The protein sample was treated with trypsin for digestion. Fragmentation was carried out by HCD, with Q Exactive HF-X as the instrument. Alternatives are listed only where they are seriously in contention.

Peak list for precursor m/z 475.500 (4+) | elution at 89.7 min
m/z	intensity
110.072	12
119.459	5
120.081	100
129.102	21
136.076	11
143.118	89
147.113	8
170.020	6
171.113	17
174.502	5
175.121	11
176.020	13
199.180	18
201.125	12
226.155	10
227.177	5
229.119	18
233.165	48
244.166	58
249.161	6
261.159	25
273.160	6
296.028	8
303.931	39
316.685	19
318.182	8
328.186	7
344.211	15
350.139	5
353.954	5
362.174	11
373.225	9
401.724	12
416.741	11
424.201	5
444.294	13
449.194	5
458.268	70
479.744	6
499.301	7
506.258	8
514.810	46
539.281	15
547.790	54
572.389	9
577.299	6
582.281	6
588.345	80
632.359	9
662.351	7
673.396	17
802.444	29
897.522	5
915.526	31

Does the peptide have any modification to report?
Negative.

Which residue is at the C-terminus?
K (lysine).

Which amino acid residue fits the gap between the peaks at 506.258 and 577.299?
That is a gap of 71.041, so it matches alanine (A) (residue mass 71.037).

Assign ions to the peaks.
y1 +K = 147.113; y2 +P = 244.166; y4 +FD = 506.258; y5 +A = 577.299; b5 = 632.359; b5++ = 316.685; b6++ +L = 373.225; b7++ +S = 416.741; b9++ +FD = 547.790; y1-H2O = 129.102; y2-H2O = 226.155; b9-NH3++ = 539.281; immonium H = 110.072; immonium F = 120.081

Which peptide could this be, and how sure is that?
QRPIHLSFDIDAFDPK (0.99)

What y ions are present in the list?
y1, y2, y4 and y5.